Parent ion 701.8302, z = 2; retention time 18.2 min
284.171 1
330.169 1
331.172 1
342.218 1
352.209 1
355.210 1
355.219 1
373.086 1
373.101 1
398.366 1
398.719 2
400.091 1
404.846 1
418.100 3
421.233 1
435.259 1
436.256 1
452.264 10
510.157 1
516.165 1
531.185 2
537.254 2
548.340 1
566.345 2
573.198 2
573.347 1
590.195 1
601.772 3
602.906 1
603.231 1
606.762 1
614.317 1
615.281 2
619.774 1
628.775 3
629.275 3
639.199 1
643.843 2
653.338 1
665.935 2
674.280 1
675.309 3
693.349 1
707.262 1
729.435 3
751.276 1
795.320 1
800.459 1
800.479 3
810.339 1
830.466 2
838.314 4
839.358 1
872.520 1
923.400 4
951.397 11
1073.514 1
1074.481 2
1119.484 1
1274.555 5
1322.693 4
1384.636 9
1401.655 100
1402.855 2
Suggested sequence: SLEY(ph)QHLPAHK
How sure: secure, 99%
Mods: phosphorylation on Y4 | Formula: C60H92N17O20P | Calculated mass: 1401.6442 Da | Precursor error: +1.2 ppm | Share of listed intensity explained: 22% | Bonds covered: 8 of 10 | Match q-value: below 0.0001 | Source protein: Zinc finger SWIM domain-containing protein 6 (ZSWIM6, Q9HCJ5) | Residues: 669-679 | Species: Homo sapiens | Neutral mass: 1401.646 Da
Fragment matches:
284.171 y2+
330.169 b3+
355.210 y3+
452.264 y4+
537.254 y8++
573.198 b4+
601.772 y9++
619.774 b10-H2O++
628.775 b10++
629.275 b10++ isotope
830.466 y7+
838.314 b6+
923.400 a7+
951.397 b7+
1073.514 y8+
1119.484 b9+

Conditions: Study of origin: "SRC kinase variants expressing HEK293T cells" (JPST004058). The biological source of the sample is Homo sapiens. Sample conditions: strain: HEK293T; material: cell lysate; extract: TiO2 phosphopeptide enrichment. For digestion, trypsin was used.